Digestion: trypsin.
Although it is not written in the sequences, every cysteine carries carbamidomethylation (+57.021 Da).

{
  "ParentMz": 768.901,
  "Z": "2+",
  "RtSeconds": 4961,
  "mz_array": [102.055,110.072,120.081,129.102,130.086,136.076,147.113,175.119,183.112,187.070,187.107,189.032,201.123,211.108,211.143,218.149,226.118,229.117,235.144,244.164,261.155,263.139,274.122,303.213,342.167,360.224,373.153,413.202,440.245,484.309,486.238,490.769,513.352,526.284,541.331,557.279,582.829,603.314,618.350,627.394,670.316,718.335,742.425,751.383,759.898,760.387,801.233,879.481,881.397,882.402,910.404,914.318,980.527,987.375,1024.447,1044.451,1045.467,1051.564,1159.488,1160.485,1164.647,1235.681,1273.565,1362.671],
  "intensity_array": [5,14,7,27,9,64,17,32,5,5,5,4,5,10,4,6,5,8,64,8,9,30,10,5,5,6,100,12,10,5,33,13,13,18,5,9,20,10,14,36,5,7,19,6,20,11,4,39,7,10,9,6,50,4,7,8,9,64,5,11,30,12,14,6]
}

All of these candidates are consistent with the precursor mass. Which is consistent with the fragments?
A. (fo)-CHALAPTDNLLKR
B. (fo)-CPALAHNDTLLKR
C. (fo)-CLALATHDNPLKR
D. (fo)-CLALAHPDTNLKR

C
Matched b and y ions per candidate: 4 for A, 4 for B, 22 for C and 15 for D.

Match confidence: strong
Marked peaks: 110.072 is immonium H; 175.119 is y1; 189.032 is b1; 211.143 is int(PL); 274.122 is a2; 303.213 is y2; 373.153 is b3; 440.245 is y7^2+; 486.238 is b4; 490.769 is y8^2+; 513.352 is y4; 526.284 is y9^2+; 557.279 is b5; 582.829 is y10^2+; 618.350 is y11^2+; 627.394 is y5; 742.425 is y6; 759.898 is precursor-H2O^2+; 760.387 is precursor-NH3^2+; 879.481 is y7; 910.404 is b8; 980.527 is y8; 1024.447 is b9; 1051.564 is y9; 1164.647 is y10; 1235.681 is y11; 1362.671 is b12